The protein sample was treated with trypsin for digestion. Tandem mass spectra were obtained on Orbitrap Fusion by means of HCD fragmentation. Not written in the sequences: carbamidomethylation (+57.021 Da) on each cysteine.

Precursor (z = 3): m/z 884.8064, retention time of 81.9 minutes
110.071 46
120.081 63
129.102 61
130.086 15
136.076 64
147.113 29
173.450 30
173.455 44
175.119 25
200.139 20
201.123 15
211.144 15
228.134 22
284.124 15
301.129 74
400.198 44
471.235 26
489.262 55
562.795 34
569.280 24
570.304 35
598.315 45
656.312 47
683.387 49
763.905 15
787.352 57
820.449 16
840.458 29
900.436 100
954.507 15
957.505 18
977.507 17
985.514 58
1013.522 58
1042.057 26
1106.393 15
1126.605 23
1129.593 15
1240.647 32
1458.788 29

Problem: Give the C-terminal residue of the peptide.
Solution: R, arginine.

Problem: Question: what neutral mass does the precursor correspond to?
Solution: Evaluating 3 × (m/z − 1.00728) gives 2651.397 Da.

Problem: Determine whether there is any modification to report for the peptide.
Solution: None.

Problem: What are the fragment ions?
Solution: 900.44 is y8 | 301.13 is b2 | 136.08 is immonium Y | 120.08 is immonium F | 985.51 is y18^2+ | 1013.52 is y9 | 787.35 is y7 | 683.39 is b6 | 656.31 is y6 | 110.07 is immonium H | 400.20 is b3 | 570.30 is b5 | 1240.65 is y11 | 1042.06 is y19^2+ | 471.24 is b4 | 175.12 is y1 | 569.28 is y5 | 1126.61 is y10 | 228.13 is int. LN | 200.14 is int. LN-28 | 820.45 is b15^2+ | 211.14 is int. LP | 763.91 is b14^2+ | 954.51 is b9

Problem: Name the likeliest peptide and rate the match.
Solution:
* YHVAVLPSSPTFLNLILMSGAHER: firm

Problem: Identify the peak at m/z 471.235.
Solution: The ion observed at m/z 471.235 is b4. It represents the first 4 residues (YHVA), charge 1+.

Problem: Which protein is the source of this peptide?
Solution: Long-chain-fatty-acid--CoA ligase (SMUL_3180, A0AA86AP88, Sulfurospirillum multivorans), residues 207 to 230.